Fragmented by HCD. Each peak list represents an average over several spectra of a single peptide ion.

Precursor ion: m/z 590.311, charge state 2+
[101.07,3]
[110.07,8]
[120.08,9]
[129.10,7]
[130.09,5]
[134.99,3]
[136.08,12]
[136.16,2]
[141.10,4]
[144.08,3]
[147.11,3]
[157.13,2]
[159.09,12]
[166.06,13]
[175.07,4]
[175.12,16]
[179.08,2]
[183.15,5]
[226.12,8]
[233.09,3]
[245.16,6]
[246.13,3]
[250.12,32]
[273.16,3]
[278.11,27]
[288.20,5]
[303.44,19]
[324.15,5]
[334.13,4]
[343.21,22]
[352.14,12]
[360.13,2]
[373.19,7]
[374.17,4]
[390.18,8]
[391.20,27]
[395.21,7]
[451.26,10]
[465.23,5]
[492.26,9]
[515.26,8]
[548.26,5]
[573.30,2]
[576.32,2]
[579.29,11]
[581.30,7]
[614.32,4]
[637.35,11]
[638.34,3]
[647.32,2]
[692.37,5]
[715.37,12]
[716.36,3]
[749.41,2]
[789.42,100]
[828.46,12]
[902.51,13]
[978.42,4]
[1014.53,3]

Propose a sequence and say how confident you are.
1. NYLPLSPYGR (0.99)

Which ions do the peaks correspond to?
y1+ 175.12
y4+ 492.26
y5+ 579.29
y6+ 692.37
y7+ 789.42
y8+ 902.51
b2+ 278.11
b3+ 391.20
b3-H2O+ 373.19
b3-NH3+ 374.17
a2+ 250.12
immonium Y 136.08